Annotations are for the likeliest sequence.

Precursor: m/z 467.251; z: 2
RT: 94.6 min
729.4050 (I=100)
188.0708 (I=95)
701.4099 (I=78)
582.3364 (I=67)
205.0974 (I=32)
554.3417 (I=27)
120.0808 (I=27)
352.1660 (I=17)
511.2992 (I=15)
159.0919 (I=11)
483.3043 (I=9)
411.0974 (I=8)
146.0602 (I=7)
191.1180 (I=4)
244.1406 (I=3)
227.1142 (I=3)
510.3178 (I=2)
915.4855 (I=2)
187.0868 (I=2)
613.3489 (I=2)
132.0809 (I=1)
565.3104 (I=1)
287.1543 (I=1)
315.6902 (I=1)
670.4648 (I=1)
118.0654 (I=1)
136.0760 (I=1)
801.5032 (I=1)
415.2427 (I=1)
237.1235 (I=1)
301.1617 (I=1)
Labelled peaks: 205.0974 (y1) | 352.1660 (y2) | 244.1406 (b2) | 301.1617 (b3) | 511.2992 (b5) | 582.3364 (b6) | 729.4050 (b7) | 187.0868 (y1-H2O) | 227.1142 (b2-NH3) | 565.3104 (b6-NH3) | 483.3043 (a5) | 554.3417 (a6) | 701.4099 (a7) | 120.0808 (imm(F)) | 159.0919 (imm(W))
Best match: SRGPIAFW
Match probability: 0.99
Alternative assignments: nothing close
Chemical formula: C45H64N12O10; Monoisotopic mass: 932.4868 Da; Share of listed intensity explained: 75%; Species: Homo sapiens

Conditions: Sample organism: Homo sapiens. Sample details: material: primary tumor tissue (colon); clinical group: colorectal adenocarcinoma; extract: HLA class I peptides (W6/32 immunoprecipitation). The experiment did not involve protease digestion of the sample. Tandem mass spectra were obtained on Orbitrap Ascend.